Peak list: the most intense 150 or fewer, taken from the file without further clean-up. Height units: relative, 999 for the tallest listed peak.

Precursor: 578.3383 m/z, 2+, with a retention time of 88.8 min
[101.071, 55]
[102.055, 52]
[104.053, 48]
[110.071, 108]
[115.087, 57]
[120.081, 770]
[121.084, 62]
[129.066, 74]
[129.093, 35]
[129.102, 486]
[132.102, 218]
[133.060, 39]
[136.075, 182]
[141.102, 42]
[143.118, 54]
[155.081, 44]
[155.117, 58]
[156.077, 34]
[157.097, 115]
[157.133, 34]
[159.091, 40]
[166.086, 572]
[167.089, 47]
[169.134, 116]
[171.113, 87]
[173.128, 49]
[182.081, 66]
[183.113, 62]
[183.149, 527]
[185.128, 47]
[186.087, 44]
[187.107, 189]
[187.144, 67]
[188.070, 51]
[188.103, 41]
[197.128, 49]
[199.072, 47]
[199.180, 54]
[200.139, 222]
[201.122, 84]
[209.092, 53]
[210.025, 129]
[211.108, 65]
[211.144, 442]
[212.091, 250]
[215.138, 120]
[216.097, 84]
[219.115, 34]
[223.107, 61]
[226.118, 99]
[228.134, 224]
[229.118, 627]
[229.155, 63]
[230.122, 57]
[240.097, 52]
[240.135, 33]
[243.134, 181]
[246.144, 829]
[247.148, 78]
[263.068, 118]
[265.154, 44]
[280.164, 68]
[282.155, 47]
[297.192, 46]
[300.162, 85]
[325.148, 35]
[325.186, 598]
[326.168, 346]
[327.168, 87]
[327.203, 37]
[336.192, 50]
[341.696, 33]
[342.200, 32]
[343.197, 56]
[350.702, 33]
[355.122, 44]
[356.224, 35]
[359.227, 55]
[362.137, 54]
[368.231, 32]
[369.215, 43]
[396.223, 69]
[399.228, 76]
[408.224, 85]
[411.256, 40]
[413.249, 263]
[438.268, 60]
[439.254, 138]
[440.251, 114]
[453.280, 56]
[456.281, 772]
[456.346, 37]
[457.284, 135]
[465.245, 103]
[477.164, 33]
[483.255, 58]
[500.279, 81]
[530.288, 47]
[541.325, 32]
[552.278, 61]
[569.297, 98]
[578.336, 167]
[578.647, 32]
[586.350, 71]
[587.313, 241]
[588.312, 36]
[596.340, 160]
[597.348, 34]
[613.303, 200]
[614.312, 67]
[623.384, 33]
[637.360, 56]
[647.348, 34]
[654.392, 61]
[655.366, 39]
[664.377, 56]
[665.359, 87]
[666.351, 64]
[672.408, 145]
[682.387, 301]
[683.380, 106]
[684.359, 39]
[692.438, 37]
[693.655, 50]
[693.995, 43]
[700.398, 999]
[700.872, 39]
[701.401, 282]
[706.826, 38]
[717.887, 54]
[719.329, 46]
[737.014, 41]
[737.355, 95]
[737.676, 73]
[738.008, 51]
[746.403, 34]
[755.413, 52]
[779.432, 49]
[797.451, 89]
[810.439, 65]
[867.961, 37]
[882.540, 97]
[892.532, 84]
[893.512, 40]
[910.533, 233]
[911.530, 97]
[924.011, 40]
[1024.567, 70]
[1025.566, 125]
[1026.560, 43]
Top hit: NKGISSIPINL
Assignment confidence: very high, 99%
Monoisotopic mass: 1154.6659 Da
Source protein: Dynamin-3 (DNM3, Q9UQ16)
Taxon: Homo sapiens
Precursor neutral mass: 1154.662 Da
Cleavage: one end was not made by the enzyme
Order not shown by the fragments: N1-G3
Peak identities: y1 +L (132.10), y2 +N (246.14), y3 +I (359.23), y4 +P (456.28), b3 +NKG (300.16), b4 +I (413.25), b5 +S (500.28), b6 +S (587.31), b7 +I (700.40), b7^2 (350.70), b8 +P (797.45), b8^2 (399.23), b9 +I (910.53), b10 +N (1024.57), y2-H2O (228.13), y2-NH3 (229.12), y4-H2O (438.27), y4-NH3 (439.25), b2-NH3 (226.12), b3-H2O (282.16), b4-NH3 (396.22), b5-NH3 (483.26), b6-H2O (569.30), b7-H2O (682.39), b7-H2O^2 (341.70), b8-H2O (779.43), b9-H2O (892.53), b9-NH3 (893.51), a9 (882.54), precursor^2 (578.34), internal PIN (325.19), internal SIPI (411.26), y2-NH3 M+1 (230.12), y2 M+1 (247.15), y4 M+1 (457.28), b6 M+1 (588.31), b7 M+1 (701.40), b9 M+1 (911.53)

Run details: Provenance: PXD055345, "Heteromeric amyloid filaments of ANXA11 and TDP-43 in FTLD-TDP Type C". Species sampled: Homo sapiens. The sample: material: prefrontal cortex, sarkosyl-insoluble filament extract; clinical group: FTLD-TDP type C; extract: sarkosyl-insoluble, chymotrypsin digest; fraction: 1. Proteins were cut into peptides with chymotrypsin. Tandem mass spectra were obtained on Q Exactive Plus by means of HCD fragmentation.